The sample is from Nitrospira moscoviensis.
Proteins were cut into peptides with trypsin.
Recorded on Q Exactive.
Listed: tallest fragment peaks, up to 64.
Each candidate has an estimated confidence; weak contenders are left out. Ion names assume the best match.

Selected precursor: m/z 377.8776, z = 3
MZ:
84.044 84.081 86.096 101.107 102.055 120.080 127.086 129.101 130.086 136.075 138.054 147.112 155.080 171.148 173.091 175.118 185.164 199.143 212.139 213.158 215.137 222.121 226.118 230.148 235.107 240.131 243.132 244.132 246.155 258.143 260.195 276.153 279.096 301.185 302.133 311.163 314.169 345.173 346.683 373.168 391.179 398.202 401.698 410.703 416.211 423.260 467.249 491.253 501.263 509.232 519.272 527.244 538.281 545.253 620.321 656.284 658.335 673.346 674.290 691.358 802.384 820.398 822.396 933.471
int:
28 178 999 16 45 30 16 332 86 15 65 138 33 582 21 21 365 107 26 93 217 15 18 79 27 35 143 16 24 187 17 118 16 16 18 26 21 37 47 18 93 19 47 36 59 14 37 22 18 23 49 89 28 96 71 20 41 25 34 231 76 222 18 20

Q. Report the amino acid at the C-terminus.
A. Lysine (K)

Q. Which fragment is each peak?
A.
mz,ion
147.112,y1
276.153,y2
391.179,y3
519.272,y4
620.321,y5
691.358,y6
820.398,y7
410.703,y7 2+
467.249,y8 2+
199.143,b2
129.101,y1-H2O
130.086,y1-NH3
258.143,y2-H2O
373.168,y3-H2O
501.263,y4-H2O
673.346,y6-H2O
802.384,y7-H2O
401.698,y7-H2O 2+
423.260,b4-H2O
171.148,a2
155.080,int. AT-H2O
173.091,int. AT
185.164,int. VI-CO
212.139,int. TK-H2O
213.158,int. VI
215.137,int. IE-CO
230.148,int. TK
243.132,int. IE
301.185,int. ATK
302.133,int. EAT
314.169,int. IEA
345.173,int. TKD
416.211,int. ATKD
84.044,E-H2O immonium
84.081,K-NH3 immonium
86.096,L/I immonium
101.107,K immonium
102.055,E immonium

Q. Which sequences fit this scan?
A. VVIEATKDEK
Posterior probability: 0.99
Other contenders: none